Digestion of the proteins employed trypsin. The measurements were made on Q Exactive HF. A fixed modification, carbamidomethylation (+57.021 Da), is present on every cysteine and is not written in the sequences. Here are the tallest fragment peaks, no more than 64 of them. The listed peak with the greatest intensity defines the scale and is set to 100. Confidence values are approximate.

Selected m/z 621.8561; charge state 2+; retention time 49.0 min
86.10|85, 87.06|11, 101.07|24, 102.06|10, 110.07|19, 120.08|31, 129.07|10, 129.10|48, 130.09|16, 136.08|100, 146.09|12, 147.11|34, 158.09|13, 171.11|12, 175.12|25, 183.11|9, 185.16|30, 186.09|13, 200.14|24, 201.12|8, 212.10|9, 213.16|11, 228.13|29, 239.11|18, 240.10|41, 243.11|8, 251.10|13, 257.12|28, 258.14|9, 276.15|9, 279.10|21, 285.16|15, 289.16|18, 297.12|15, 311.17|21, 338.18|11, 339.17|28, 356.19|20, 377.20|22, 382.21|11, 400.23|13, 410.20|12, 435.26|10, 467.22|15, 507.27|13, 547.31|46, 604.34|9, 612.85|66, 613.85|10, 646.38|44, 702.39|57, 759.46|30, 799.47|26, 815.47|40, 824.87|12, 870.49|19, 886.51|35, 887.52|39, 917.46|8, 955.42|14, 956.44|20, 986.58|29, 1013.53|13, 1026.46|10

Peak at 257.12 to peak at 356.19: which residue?
The spacing comes out at 99.07. That corresponds to valine (V), residue mass 99.07.

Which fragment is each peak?
147.11 -> y1+ +K | 276.15 -> y2+ +E | 377.20 -> y3+ +T | 547.31 -> y5+ +GL | 646.38 -> y6+ +V | 759.46 -> y7+ +I | 887.52 -> y8+ +Q | 986.58 -> y9+ +V | 257.12 -> b2+ +QQ | 356.19 -> b3+ +V | 129.10 -> y1-H2O+ | 130.09 -> y1-NH3+ | 258.14 -> y2-H2O+ | 870.49 -> y8-NH3+ | 435.26 -> y8-H2O++ | 239.11 -> b2-H2O+ | 240.10 -> b2-NH3+ | 338.18 -> b3-H2O+ | 339.17 -> b3-NH3+ | 467.22 -> b4-NH3+ | 101.07 -> a1+ | 612.85 -> precursor-H2O++ | 185.16 -> internal IV-CO | 200.14 -> internal QV-CO | 213.16 -> internal IV | 228.13 -> internal QV | 86.10 -> L/I immonium | 102.06 -> E immonium

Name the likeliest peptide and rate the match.
QQVQIVGLTEK
Confidence: 99%
Other contenders: none
Looks chimeric with: LGNAAISLNVNR (2+), giving 171.11 -> b2+ | 175.12 -> y1+ | 285.16 -> b3+ | 289.16 -> y2+ | 702.39 -> y6+ | 815.47 -> y7+ | 886.51 -> y8+